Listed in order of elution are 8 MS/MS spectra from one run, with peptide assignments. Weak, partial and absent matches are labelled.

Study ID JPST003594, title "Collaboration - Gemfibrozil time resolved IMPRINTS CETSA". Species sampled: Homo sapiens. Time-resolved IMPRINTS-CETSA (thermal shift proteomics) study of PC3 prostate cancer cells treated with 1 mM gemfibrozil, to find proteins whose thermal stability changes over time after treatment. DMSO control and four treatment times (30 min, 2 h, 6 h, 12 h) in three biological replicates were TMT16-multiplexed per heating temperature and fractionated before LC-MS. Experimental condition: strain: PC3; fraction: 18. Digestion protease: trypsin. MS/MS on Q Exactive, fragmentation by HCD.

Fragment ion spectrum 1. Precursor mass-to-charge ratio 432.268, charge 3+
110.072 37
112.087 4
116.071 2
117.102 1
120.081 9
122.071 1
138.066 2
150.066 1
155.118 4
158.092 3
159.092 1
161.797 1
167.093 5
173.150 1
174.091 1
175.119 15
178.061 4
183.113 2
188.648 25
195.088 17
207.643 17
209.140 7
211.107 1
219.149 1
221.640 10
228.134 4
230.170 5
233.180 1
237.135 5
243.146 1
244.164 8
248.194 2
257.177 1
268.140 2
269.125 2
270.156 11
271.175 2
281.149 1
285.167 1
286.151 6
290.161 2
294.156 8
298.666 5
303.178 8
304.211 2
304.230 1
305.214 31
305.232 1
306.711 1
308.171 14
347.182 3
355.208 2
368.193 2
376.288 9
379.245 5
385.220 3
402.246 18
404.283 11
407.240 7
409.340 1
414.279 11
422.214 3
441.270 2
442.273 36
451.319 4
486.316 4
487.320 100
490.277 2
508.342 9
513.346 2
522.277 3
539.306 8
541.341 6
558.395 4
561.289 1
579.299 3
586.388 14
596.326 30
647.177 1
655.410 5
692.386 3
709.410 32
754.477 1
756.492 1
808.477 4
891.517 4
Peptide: [TMTpro]-VT[Dehydrated]VLGHVQR
How sure: 90%
Mods: a TMTpro tag on the N-terminus and dehydration on T2
Elemental formula: C52[13C]7H100N16[15N]2O14
Share of listed intensity explained: 68%
Order not shown by the fragments: none
Peak assignments:
m/z 175.12: y1 +R
m/z 303.18: y2 +Q
m/z 402.25: y3 +V
m/z 539.31: y4 +H
m/z 270.16: y4(2+)
m/z 596.33: y5 +G
m/z 298.67: y5(2+)
m/z 709.41: y6 +L
m/z 355.21: y6(2+)
m/z 808.48: y7 +V
m/z 891.52: y8 +T[Dehydrated]
m/z 404.28: b1 +[TMTpro]-V
m/z 487.32: b2 +T[Dehydrated]
m/z 586.39: b3 +V
m/z 756.49: b5 +LG
m/z 158.09: y1-NH3
m/z 285.17: y2-H2O
m/z 286.15: y2-NH3
m/z 385.22: y3-NH3
m/z 522.28: y4-NH3
m/z 579.30: y5-NH3
m/z 692.39: y6-NH3
m/z 376.29: a1
m/z 558.40: a3
m/z 155.12: internal-T[Dehydrated]V-CO
m/z 167.09: internal-GH-CO
m/z 183.11: internal-T[Dehydrated]V
m/z 195.09: internal-GH
m/z 209.14: internal-HV-CO
m/z 228.13: internal-VQ
m/z 237.14: internal-HV
m/z 294.16: internal-GHV
m/z 308.17: internal-LGH
m/z 407.24: internal-VLGH
m/z 422.21: internal-GHVQ
m/z 110.07: imm H
m/z 112.09: imm R-NH3
m/z 305.21: intact tag

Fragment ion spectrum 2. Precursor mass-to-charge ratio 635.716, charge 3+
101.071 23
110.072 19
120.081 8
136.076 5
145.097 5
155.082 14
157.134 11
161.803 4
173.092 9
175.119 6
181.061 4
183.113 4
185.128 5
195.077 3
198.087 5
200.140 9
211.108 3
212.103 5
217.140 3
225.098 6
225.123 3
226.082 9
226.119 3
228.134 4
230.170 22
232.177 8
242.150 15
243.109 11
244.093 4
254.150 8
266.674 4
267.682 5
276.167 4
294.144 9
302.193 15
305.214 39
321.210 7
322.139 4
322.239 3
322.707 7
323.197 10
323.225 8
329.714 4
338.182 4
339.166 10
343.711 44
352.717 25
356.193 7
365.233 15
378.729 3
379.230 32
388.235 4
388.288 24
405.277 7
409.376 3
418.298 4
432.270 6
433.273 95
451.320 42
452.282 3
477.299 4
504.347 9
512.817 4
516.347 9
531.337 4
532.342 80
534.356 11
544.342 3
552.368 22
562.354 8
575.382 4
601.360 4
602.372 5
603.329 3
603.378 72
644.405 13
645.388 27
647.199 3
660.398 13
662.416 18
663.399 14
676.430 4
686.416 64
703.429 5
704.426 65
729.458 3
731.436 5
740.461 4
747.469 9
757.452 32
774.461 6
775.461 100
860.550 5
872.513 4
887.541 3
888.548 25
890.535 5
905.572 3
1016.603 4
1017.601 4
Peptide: [TMTpro]-QVATALQNLQT[Dehydrated]K[TMTpro]
How sure: 85%
Mods: a TMTpro tag on the N-terminus, dehydration on T11 and a TMTpro tag on K12
Elemental formula: C72[13C]14H147N19[15N]4O24
Share of listed intensity explained: 65%
From protein: Vinculin (VCL, P18206)
Protein's organism: Homo sapiens
Order not shown by the fragments: N8-L9
Peak assignments:
m/z 451.32: y1 +K[TMTpro]
m/z 534.36: y2 +T[Dehydrated]
m/z 267.68: y2(2+)
m/z 662.42: y3 +Q
m/z 1017.60: y6 +QNL
m/z 601.36: y8(2+) +AL
m/z 433.27: b1 +[TMTpro]-Q
m/z 532.34: b2 +V
m/z 603.38: b3 +A
m/z 704.43: b4 +T
m/z 775.46: b5 +A
m/z 888.55: b6 +L
m/z 1016.60: b7 +Q
m/z 516.35: y2-H2O
m/z 644.41: y3-H2O
m/z 645.39: y3-NH3
m/z 322.71: y3-H2O(2+)
m/z 323.20: y3-NH3(2+)
m/z 872.51: y5-NH3
m/z 686.42: b4-H2O
m/z 757.45: b5-H2O
m/z 405.28: a1
m/z 504.35: a2
m/z 575.38: a3
m/z 676.43: a4
m/z 747.47: a5
m/z 860.55: a6
m/z 145.10: internal-AT-CO
m/z 155.08: internal-AT-H2O
m/z 157.13: internal-AL-CO
m/z 173.09: internal-AT
m/z 185.13: internal-AL
m/z 200.14: internal-NL-CO
m/z 212.10: internal-QT[Dehydrated]
m/z 228.13: internal-NL
m/z 242.15: internal-LQ
m/z 243.11: internal-QN
m/z 356.19: internal-LQN
m/z 101.07: imm Q
m/z 305.21: intact tag

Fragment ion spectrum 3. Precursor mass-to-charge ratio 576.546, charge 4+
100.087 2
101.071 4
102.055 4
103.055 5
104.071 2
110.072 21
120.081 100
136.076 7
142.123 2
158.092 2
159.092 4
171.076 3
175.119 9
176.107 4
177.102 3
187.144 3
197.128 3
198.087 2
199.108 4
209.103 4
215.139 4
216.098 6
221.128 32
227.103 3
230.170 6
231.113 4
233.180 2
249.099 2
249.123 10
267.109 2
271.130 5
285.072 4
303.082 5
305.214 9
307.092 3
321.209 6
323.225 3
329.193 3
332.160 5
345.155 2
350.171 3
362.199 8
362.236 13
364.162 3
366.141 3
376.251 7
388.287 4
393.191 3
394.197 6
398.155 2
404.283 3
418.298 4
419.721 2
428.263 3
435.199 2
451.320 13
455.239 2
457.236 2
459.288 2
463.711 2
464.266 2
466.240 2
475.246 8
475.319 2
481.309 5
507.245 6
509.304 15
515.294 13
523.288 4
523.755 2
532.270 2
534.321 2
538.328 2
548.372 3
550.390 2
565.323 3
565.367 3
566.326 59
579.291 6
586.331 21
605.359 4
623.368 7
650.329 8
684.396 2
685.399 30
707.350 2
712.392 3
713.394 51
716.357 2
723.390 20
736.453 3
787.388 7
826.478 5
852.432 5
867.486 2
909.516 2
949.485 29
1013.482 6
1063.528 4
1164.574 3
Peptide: [TMTpro]-GFGFITFTNPEHASVAM[Oxidation]R picked at isotope +1
How sure: 99%
Mods: a TMTpro tag on the N-terminus and oxidation on M17
Elemental formula: C98[13C]7H157N25[15N]2O29S
Share of listed intensity explained: 77%
From protein: RNA-binding protein 3 (RBM3, P98179)
Protein's organism: Homo sapiens
Order not shown by the fragments: T6-N9, P10-E11, S14-V15, A16-M17
Peak assignments:
m/z 175.12: y1 +R
m/z 393.19: y3 +AM[Oxidation]
m/z 579.29: y5 +SV
m/z 650.33: y6 +A
m/z 787.39: y7 +H
m/z 394.20: y7(2+)
m/z 1013.48: y9 +PE
m/z 507.25: y9(2+)
m/z 362.24: b1 +[TMTpro]-G
m/z 509.30: b2 +F
m/z 566.33: b3 +G
m/z 713.39: b4 +F
m/z 826.48: b5 +I
m/z 158.09: y1-NH3
m/z 329.19: y3-CH4SO
m/z 428.26: y4-CH4SO
m/z 515.29: y5-CH4SO
m/z 586.33: y6-CH4SO
m/z 723.39: y7-CH4SO
m/z 362.20: y7-CH4SO(2+)
m/z 852.43: y8-CH4SO
m/z 949.49: y9-CH4SO
m/z 475.25: y9-CH4SO(2+)
m/z 1063.53: y10-CH4SO
m/z 1164.57: y11-CH4SO
m/z 909.52: b6-H2O
m/z 481.31: a2
m/z 538.33: a3
m/z 685.40: a4
m/z 187.14: internal-IT-CO
m/z 197.13: internal-IT-H2O
m/z 198.09: internal-TN-H2O
m/z 199.11: internal-PE-CO
m/z 209.10: internal-HA
m/z 215.14: internal-IT
m/z 216.10: internal-TN
m/z 221.13: internal-TF-CO
m/z 227.10: internal-PE
m/z 231.11: internal-TF-H2O
m/z 249.10: internal-EH-H2O
m/z 249.12: internal-TF
m/z 267.11: internal-EH
m/z 332.16: internal-TFT-H2O
m/z 350.17: internal-TFT
m/z 364.16: internal-PEH
m/z 435.20: internal-PEHA
m/z 102.06: imm E
m/z 110.07: imm H
m/z 120.08: imm F
m/z 305.21: intact tag

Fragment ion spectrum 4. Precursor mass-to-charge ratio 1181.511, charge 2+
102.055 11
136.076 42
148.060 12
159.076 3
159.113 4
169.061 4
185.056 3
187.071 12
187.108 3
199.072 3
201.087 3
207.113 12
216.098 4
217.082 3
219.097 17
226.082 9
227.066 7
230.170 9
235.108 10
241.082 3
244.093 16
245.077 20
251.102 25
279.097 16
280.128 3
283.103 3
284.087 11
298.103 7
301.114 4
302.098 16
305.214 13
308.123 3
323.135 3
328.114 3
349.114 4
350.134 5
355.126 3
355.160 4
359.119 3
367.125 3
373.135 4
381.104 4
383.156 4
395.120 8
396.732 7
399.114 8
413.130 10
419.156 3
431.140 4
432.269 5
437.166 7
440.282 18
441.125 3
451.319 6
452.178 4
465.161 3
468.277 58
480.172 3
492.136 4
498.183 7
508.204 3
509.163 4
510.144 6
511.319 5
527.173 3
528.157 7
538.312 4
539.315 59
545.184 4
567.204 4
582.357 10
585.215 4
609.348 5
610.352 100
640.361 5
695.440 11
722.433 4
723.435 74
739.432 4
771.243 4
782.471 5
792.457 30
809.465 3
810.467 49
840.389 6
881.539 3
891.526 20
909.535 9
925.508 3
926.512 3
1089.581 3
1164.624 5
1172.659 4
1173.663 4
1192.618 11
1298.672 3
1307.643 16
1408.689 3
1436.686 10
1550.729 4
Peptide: [TMTpro]-YAALSVD[Dehydrated]GEDENEGEDYAE
How sure: 70%
Also possible: [TMTpro]-YAALSVDGE[Dehydrated]DENEGEDYAE [10%]; [TMTpro]-YAALSVDGED[Dehydrated]ENEGEDYAE [5%]
Too few site-determining ions to place the modification firmly.
From protein: Eukaryotic translation initiation factor 4B (EIF4B, P23588)
Protein's organism: Homo sapiens
Peak assignments, assuming the first:
m/z 148.06: y1 +E
m/z 219.10: y2 +A
m/z 468.28: b1 +[TMTpro]-Y
m/z 539.32: b2 +A
m/z 610.35: b3 +A
m/z 723.44: b4 +L
m/z 810.47: b5 +S
m/z 909.54: b6 +V
m/z 1192.62: b9 +D[Dehydrated]GE
m/z 1307.64: b10 +D
m/z 1436.69: b11 +E
m/z 1550.73: b12 +N
m/z 201.09: y2-H2O
m/z 792.46: b5-H2O
m/z 891.53: b6-H2O
m/z 440.28: a1
m/z 511.32: a2
m/z 582.36: a3
m/z 695.44: a4
m/z 782.47: a5
m/z 881.54: a6
m/z 1164.62: a9
m/z 1408.69: a11
m/z 159.08: internal-GE-CO
m/z 159.11: internal-SV-CO
m/z 169.06: internal-GE-H2O
m/z 187.07: internal-GE
m/z 187.11: internal-SV
m/z 207.11: internal-YA-CO
m/z 216.10: internal-EN-CO
m/z 217.08: internal-ED-CO
m/z 226.08: internal-EN-H2O
m/z 227.07: internal-ED-H2O
m/z 235.11: internal-YA
m/z 244.09: internal-EN
m/z 245.08: internal-ED
m/z 251.10: internal-DY-CO
m/z 279.10: internal-DY
m/z 283.10: internal-NEG-H2O
m/z 284.09: internal-D[Dehydrated]GE
m/z 301.11: internal-NEG
m/z 302.10: internal-GED
m/z 350.13: internal-DYA
m/z 355.13: internal-ENE-H2O
m/z 359.12: internal-DEN
m/z 373.14: internal-ENE
m/z 383.16: internal-VD[Dehydrated]GE
m/z 399.11: internal-D[Dehydrated]GED
m/z 431.14: internal-GEDE
m/z 465.16: internal-GEDY
m/z 102.06: imm E
m/z 136.08: imm Y
m/z 305.21: intact tag

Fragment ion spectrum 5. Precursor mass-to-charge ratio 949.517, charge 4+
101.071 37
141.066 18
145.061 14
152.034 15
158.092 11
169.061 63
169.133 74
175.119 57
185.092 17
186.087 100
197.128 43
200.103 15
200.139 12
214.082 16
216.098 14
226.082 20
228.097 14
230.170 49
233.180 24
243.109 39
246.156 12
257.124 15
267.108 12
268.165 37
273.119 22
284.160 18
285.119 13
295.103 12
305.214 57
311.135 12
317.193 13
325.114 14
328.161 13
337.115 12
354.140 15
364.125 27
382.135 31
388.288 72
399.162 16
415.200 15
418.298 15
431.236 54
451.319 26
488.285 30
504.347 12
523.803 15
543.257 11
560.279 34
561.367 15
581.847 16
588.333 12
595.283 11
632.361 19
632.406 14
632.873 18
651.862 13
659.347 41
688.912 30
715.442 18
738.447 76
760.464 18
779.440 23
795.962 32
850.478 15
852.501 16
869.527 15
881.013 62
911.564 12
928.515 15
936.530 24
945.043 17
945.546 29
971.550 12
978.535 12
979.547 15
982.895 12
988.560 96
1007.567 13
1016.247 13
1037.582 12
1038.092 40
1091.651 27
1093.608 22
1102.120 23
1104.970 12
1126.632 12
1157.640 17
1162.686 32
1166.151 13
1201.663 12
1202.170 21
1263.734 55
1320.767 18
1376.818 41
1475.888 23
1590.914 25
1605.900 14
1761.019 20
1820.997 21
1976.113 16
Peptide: [TMTpro]-SHSNK[TMTpro]LVTDC[Carbamidomethyl]VAAMN[Deamidated]PDAVLRVGGAGNK[TMTpro]
How sure: 25%
Also possible: [TMTpro]-SHSNK[TMTpro]LVTDC[Carbamidomethyl]VAAMNPDAVLRVGGAGN[Deamidated]K[TMTpro] [25%]
Peak assignments, assuming the first:
m/z 451.32: y1 +K[TMTpro]
m/z 1162.69: b5
m/z 581.85: b5(2+)
m/z 1475.89: b8 +LVT
m/z 738.45: b8(2+)
m/z 1590.91: b9 +D
m/z 795.96: b9(2+)
m/z 305.21: intact tag

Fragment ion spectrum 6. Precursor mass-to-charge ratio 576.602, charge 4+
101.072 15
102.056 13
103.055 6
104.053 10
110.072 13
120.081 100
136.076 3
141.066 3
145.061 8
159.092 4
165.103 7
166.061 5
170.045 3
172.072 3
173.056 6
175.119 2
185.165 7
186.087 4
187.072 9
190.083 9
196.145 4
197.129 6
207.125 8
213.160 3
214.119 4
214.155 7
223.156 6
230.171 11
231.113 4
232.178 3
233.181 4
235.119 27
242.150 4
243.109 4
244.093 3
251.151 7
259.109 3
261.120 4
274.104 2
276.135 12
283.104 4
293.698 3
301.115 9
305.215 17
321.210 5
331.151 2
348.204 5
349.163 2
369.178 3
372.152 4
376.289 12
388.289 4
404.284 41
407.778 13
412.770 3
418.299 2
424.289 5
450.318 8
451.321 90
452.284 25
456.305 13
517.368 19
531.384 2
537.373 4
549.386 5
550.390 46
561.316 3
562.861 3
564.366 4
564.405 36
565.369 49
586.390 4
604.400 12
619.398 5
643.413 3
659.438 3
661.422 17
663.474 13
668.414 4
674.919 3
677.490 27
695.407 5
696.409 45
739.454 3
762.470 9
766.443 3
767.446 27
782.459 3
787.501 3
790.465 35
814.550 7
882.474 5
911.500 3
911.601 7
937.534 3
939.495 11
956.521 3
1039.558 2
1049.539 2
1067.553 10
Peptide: [TMTpro]-VLSGEFQIVNPHLLK[TMTpro] picked at isotope +1
How sure: 99%
Mods: a TMTpro tag on the N-terminus and a TMTpro tag on K15
Elemental formula: C95[13C]14H178N22[15N]4O27
Share of listed intensity explained: 59%
From protein: Ribonucleoside-diphosphate reductase large subunit (RRM1, P23921)
Protein's organism: Homo sapiens
Order not shown by the fragments: V9-N10
Peak assignments:
m/z 451.32: y1 +K[TMTpro]
m/z 564.41: y2 +L
m/z 677.49: y3 +L
m/z 814.55: y4 +H
m/z 407.78: y4(2+)
m/z 911.60: y5 +P
m/z 456.31: y5(2+)
m/z 562.86: y7(2+) +VN
m/z 619.40: y8(2+) +I
m/z 404.28: b1 +[TMTpro]-V
m/z 517.37: b2 +L
m/z 604.40: b3 +S
m/z 661.42: b4 +G
m/z 790.47: b5 +E
m/z 937.53: b6 +F
m/z 674.92: y9-NH3(2+)
m/z 586.39: b3-H2O
m/z 643.41: b4-H2O
m/z 376.29: a1
m/z 762.47: a5
m/z 145.06: internal-SG
m/z 185.17: internal-IV-CO
m/z 187.07: internal-GE
m/z 207.13: internal-PH-CO
m/z 213.16: internal-IV
m/z 214.12: internal-VN
m/z 214.16: internal-QI-CO
m/z 223.16: internal-HL-CO
m/z 235.12: internal-PH
m/z 242.15: internal-QI
m/z 251.15: internal-HL
m/z 274.10: internal-SGE
m/z 276.14: internal-FQ
m/z 348.20: internal-PHL
m/z 349.16: internal-NPH
m/z 101.07: imm Q
m/z 102.06: imm E
m/z 110.07: imm H
m/z 120.08: imm F
m/z 305.22: intact tag

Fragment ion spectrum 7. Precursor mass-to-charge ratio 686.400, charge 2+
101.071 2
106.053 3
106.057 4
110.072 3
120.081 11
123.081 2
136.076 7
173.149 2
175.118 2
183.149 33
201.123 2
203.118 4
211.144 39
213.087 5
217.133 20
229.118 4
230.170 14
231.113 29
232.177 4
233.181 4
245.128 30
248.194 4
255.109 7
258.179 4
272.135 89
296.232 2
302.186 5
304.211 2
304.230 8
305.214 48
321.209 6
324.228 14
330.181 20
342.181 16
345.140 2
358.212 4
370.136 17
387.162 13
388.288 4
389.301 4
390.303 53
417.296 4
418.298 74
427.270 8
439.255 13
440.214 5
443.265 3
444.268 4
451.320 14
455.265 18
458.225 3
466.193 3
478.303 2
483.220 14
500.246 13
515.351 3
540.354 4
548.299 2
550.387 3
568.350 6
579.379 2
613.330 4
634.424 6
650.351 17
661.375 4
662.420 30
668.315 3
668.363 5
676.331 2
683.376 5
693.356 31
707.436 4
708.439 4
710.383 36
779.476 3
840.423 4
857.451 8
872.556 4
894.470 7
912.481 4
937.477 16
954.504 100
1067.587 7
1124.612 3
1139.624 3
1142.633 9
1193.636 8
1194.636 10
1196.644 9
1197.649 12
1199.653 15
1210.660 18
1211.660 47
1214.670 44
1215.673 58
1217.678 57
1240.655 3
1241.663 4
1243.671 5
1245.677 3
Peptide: [TMTpro]-LPFPIIDD[Dehydrated]R
How sure: 85%
Mods: a TMTpro tag on the N-terminus and dehydration on D8
Elemental formula: C59[13C]7H103N13[15N]2O16
Share of listed intensity explained: 49%
From protein: Peroxiredoxin-6 (PRDX6, P30041)
Protein's organism: Homo sapiens
Order not shown by the fragments: none
Peak assignments:
m/z 175.12: y1 +R
m/z 272.14: y2 +D[Dehydrated]
m/z 387.16: y3 +D
m/z 500.25: y4 +I
m/z 613.33: y5 +I
m/z 710.38: y6 +P
m/z 857.45: y7 +F
m/z 954.50: y8 +P
m/z 418.30: b1 +[TMTpro]-L
m/z 515.35: b2 +P
m/z 662.42: b3 +F
m/z 872.56: b5 +PI
m/z 255.11: y2-NH3
m/z 370.14: y3-NH3
m/z 483.22: y4-NH3
m/z 693.36: y6-NH3
m/z 840.42: y7-NH3
m/z 937.48: y8-NH3
m/z 390.30: a1
m/z 634.42: a3
m/z 324.23: internal-PII
m/z 342.18: internal-PFP
m/z 358.21: internal-FPI
m/z 439.26: internal-PIID
m/z 455.27: internal-PFPI
m/z 568.35: internal-PFPII
m/z 683.38: internal-PFPIID
m/z 120.08: imm F
m/z 305.21: intact tag

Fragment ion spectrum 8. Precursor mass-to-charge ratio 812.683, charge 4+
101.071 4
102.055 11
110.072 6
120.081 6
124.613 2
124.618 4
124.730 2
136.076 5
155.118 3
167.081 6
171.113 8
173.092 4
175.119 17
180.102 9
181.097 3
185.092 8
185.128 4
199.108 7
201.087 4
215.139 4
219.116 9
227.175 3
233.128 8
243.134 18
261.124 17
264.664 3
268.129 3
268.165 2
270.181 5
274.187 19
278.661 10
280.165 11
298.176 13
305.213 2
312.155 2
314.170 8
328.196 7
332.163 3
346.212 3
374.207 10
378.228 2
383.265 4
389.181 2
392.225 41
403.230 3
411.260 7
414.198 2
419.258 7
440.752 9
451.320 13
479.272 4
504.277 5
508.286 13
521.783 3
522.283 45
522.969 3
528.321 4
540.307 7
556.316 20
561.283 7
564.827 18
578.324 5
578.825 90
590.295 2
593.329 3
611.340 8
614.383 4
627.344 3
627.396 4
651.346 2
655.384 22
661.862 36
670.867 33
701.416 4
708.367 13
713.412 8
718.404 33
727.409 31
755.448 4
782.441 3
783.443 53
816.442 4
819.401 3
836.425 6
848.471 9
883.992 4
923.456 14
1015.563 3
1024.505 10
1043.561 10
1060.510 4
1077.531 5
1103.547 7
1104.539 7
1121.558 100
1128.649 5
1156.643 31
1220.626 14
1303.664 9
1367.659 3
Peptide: [TMTpro]-NHVQPYIPSILEALM[Oxidation]VPTSQGFTEVR picked at isotope +1
How sure: 99%
Mods: a TMTpro tag on the N-terminus and oxidation on M15
Elemental formula: C140[13C]7H233N35[15N]2O43S
Share of listed intensity explained: 85%
From protein: Protein Niban 2 (NIBAN2, Q96TA1)
Protein's organism: Homo sapiens
Order not shown by the fragments: P8-S9, L11-E12
Peak assignments:
m/z 175.12: y1 +R
m/z 274.19: y2 +V
m/z 403.23: y3 +E
m/z 504.28: y4 +T
m/z 651.35: y5 +F
m/z 708.37: y6 +G
m/z 836.43: y7 +Q
m/z 923.46: y8 +S
m/z 1024.51: y9 +T
m/z 1121.56: y10 +P
m/z 561.28: y10(2+)
m/z 1220.63: y11 +V
m/z 1367.66: y12 +M[Oxidation]
m/z 419.26: b1 +[TMTpro]-N
m/z 556.32: b2 +H
m/z 278.66: b2(2+)
m/z 655.38: b3 +V
m/z 328.20: b3(2+)
m/z 783.44: b4 +Q
m/z 392.23: b4(2+)
m/z 440.75: b5(2+) +P
m/z 1043.56: b6 +Y
m/z 522.28: b6(2+)
m/z 1156.64: b7 +I
m/z 578.83: b7(2+)
m/z 670.87: b9(2+) +PS
m/z 727.41: b10(2+) +I
m/z 848.47: b12(2+) +LE
m/z 883.99: b13(2+) +A
m/z 819.40: y7-NH3
m/z 1103.55: y10-H2O
m/z 1104.54: y10-NH3
m/z 1303.66: y12-CH4SO
m/z 661.86: b9-H2O(2+)
m/z 718.40: b10-H2O(2+)
m/z 528.32: a2
m/z 755.45: a4
m/z 1015.56: a6
m/z 1128.65: a7
m/z 167.08: internal-PS-H2O
m/z 171.11: internal-PT-CO
m/z 173.09: internal-EA-CO
m/z 181.10: internal-PT-H2O
m/z 185.09: internal-PS
m/z 185.13: internal-AL
m/z 199.11: internal-PT
m/z 201.09: internal-EA
m/z 215.14: internal-LE-CO
m/z 227.18: internal-IL
m/z 233.13: internal-PY-CO
m/z 243.13: internal-LE
m/z 261.12: internal-PY
m/z 280.17: internal-IPS-H2O
m/z 298.18: internal-IPS
m/z 314.17: internal-LEA
m/z 332.16: internal-ALM[Oxidation]
m/z 374.21: internal-PYI
m/z 389.18: internal-QPY
m/z 411.26: internal-IPSI
m/z 414.20: internal-PTSQ
m/z 611.34: internal-PSILEA
m/z 101.07: imm Q
m/z 102.06: imm E
m/z 110.07: imm H
m/z 120.08: imm F
m/z 136.08: imm Y
m/z 305.21: intact tag